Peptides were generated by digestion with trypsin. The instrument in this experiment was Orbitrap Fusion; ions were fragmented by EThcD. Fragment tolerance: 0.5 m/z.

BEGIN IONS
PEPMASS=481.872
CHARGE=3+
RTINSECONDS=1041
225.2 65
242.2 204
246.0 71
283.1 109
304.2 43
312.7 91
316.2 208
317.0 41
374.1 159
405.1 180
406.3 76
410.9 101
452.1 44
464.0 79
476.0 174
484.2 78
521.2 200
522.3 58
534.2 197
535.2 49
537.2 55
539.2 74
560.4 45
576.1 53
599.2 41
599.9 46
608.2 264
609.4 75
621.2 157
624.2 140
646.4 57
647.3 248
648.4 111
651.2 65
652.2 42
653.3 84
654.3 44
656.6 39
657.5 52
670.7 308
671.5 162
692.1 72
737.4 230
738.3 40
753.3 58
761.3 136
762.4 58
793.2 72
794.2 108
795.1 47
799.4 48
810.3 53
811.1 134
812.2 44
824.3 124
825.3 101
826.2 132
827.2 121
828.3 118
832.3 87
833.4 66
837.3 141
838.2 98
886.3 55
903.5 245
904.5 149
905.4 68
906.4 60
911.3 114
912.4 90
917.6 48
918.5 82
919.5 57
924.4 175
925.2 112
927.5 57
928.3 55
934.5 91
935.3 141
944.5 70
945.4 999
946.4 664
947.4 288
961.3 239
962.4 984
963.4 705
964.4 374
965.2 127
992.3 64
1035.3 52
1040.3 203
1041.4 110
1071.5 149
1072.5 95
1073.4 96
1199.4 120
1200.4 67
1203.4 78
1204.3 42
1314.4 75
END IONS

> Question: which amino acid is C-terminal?
Lysine, written K.

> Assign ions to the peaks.
242.2 -> c2 | 374.1 -> z3 | 405.1 -> c3 | 476.0 -> precursor-H2O^3 | 521.2 -> z4 | 534.2 -> c4 | 537.2 -> y4 | 608.2 -> z5 | 621.2 -> c5 | 624.2 -> y5 | 670.7 -> z11^2 | 737.4 -> z6 | 753.3 -> y6 | 824.3 -> z7 | 837.3 -> c7 | 911.3 -> z8 | 924.4 -> c8 | 1040.3 -> z9 | 1071.5 -> c9 | 1199.4 -> c10 | 1314.4 -> c11

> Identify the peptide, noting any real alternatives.
SHYESSESFQDK 99%